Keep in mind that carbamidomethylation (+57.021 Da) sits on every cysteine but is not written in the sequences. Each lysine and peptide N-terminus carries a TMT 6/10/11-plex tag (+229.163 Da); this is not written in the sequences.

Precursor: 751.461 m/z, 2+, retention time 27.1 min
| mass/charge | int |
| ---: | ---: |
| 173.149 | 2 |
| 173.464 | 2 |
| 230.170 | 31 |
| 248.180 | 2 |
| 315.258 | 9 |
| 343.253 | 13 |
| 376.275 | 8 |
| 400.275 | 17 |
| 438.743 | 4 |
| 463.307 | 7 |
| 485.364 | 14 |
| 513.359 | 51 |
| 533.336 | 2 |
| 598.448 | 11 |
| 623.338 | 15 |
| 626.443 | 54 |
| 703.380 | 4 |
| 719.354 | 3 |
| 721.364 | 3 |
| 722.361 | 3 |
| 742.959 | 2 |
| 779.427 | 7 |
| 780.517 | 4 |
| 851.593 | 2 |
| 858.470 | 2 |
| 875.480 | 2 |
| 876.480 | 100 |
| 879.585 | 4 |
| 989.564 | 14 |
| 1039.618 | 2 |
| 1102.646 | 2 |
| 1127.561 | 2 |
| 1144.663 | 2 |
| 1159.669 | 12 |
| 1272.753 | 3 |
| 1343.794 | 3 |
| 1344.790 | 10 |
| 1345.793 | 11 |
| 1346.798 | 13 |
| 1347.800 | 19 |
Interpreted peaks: 376.275 (y1+); 463.307 (y2+); 623.338 (y3+); 779.427 (y5+); 876.480 (y6+); 438.743 (y6++); 989.564 (y7+); 1102.646 (y8+); 1159.669 (y9+); 343.253 (b1+); 400.275 (b2+); 513.359 (b3+); 626.443 (b4+); 780.517 (b6+); 879.585 (b7+); 1039.618 (b8+); 858.470 (y6-H2O+); 315.258 (a1+); 485.364 (a3+); 598.448 (a4+); 851.593 (a7+); 230.170 (tag ion)
Top hit: LGLLPGVCSK
Probability: 99%
Chemical formula: C62[13C]8H122N14[15N]2O17S
Calculated monoisotopic mass: 1500.9104 Da
Cleavages seen: 9 of 9
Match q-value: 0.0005
Source protein: ATP synthase subunit 5, mitochondrial (CTHT_0005850, G0RY90)
Taxon: Chaetomium thermophilum
Neutral mass: 1500.907 Da
Order not shown by the fragments: none

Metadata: Source organism: Thermochaetoides thermophila. The sample: strain: CGMCC 3.17990; material: mycelium; medium: CCM medium; time: 3 days growth; temperature: 30, 50 and 55 °C mixed in one TMT set; fraction: 16. Proteolytic enzyme: trypsin. Peptides were fragmented with HCD and the spectra were recorded on Q Exactive Plus.